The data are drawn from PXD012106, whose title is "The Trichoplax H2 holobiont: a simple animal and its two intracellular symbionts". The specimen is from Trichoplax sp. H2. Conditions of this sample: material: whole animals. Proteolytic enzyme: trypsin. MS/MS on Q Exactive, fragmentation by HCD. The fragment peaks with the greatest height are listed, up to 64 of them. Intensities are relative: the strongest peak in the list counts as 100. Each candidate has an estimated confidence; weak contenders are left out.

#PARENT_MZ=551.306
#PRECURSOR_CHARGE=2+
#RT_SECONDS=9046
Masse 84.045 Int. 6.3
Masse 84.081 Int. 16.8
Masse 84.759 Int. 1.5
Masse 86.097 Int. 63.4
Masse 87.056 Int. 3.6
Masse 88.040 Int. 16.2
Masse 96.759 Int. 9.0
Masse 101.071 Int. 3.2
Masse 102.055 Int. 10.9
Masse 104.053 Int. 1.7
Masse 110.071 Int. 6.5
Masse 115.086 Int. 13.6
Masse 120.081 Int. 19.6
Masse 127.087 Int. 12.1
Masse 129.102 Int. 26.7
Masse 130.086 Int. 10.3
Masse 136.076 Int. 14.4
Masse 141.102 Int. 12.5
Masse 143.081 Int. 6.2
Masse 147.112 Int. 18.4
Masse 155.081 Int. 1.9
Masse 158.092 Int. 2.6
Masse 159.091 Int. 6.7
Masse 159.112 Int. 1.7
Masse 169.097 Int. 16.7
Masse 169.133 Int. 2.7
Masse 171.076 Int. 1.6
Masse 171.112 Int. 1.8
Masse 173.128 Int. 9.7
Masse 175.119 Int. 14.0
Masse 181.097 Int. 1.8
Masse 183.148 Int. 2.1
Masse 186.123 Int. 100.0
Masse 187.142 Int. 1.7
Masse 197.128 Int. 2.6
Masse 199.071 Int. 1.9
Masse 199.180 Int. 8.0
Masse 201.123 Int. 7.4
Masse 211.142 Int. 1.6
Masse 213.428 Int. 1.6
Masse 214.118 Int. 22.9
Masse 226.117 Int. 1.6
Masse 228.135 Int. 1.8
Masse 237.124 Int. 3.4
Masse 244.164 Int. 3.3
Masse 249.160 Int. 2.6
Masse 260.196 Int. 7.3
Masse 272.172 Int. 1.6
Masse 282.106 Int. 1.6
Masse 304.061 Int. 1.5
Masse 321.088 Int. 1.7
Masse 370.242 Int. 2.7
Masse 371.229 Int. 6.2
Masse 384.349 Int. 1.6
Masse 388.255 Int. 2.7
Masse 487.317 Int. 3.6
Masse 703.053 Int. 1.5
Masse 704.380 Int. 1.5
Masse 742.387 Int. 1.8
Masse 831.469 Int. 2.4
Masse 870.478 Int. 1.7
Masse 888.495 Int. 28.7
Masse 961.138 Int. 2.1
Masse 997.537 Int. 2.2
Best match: NVGGTWVQLK
Certainty: secure, 99%
Alternatives: none
Modifications: none
Theoretical neutral mass: 1100.5978 Da
Share of listed intensity explained: 59%
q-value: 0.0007
Source protein: Cytochrome P450 (TRIADDRAFT_33160, B3SCC6)
Neutral mass: 1100.597 Da
Residues the ladder does not order: N1-V2, G4-W6
Explained peaks: 186.123 = a2, 86.097 = imm(L/I), 888.495 = y8, 129.102 = y1-H2O, 214.118 = b2, 147.112 = y1, 84.081 = imm(K-NH3), 130.086 = y1-NH3, 260.196 = y2, 159.091 = imm(W), 84.045 = imm(Q-NH3), 371.229 = y3-NH3, 87.056 = a1, 487.317 = y4, 101.071 = imm(Q), 370.242 = y3-H2O, 388.255 = y3, 831.469 = y7, 228.135 = internal VQ, 870.478 = y8-H2O